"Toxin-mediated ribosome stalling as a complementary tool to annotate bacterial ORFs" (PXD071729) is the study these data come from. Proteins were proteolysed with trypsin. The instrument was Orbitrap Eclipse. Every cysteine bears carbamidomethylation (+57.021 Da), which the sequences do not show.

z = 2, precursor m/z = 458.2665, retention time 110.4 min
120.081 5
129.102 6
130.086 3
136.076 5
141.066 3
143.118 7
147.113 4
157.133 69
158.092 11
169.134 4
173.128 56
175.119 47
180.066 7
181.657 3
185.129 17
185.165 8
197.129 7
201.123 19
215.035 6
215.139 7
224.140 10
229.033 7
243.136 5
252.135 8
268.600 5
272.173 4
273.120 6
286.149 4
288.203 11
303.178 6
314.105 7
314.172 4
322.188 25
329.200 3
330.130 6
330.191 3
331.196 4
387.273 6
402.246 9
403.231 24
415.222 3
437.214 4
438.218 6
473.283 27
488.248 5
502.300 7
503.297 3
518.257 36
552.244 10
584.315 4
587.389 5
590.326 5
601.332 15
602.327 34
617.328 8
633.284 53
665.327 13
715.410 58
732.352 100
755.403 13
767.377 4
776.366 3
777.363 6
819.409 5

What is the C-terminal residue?
Arginine (R).

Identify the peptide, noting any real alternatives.
TVIEAVGAR
Certainty: confident, 99%

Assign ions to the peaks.
715.410 y7+, 173.128 a2+, 175.119 y1+, 602.327 y6+, 473.283 y5+, 201.123 b2+, 158.092 y1-NH3+, 402.246 y4+, 303.178 y3+, 314.172 int(IEA), 584.315 y6-H2O+, 286.149 y3-NH3+

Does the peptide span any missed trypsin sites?
No site was missed.